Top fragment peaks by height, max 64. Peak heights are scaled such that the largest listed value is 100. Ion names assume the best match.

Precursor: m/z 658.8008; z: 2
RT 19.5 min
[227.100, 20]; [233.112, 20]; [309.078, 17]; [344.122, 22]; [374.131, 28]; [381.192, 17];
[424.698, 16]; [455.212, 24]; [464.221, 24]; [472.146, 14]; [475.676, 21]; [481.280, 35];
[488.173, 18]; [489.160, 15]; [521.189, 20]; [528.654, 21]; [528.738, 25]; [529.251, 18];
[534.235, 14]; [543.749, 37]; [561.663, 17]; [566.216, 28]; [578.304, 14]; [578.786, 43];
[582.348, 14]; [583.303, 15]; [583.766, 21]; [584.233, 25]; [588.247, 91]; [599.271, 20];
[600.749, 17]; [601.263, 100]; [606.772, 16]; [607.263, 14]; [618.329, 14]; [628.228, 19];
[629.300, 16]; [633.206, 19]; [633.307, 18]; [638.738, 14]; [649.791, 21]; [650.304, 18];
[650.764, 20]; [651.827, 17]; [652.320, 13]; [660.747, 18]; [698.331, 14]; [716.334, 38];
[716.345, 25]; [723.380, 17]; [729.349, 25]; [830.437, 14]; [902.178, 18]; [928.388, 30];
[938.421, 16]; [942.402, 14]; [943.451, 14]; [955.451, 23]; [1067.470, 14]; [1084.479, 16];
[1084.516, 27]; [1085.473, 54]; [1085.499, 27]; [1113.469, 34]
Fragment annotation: y2 233.112, int. NDN 344.122, b4 374.131, int. PEEV 455.212, b5 488.173, b10-NH3(2+) 534.235, b11-NH3(2+) 583.766, b6-NH3 584.233, y5 588.247, b6 601.263, y11-NH3(2+) 606.772, precursor-H2O(2+) 649.791, y6-H2O 698.331, y6 716.345, b7 729.349, b9-NH3 938.421, b9 955.451, b10-NH3 1067.470, b10 1084.479
Best candidate: SGNDNLKPEEVD
Certainty: very strong, 99%
Modified residues: none
Molecular formula: C53H85N15O24
Monoisotopic mass: 1315.5892 Da
Intensity explained: 36%
Cleavages seen: 6 of 11
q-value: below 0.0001
From protein: TonB-dependent outer membrane receptor (CCNA_01034, A0A0H3C8G9)
Location: 818-829
Neutral mass: 1315.587 Da
Peptide ends: one end was not made by the enzyme
Residues whose order the peaks leave open: S1-D4, P8-E9, V11-D12

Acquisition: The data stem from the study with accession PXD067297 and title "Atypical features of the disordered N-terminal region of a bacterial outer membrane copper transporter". In terms of species, the sample is from Caulobacter vibrioides NA1000. Digested with trypsin. Which instrument? timsTOF Pro.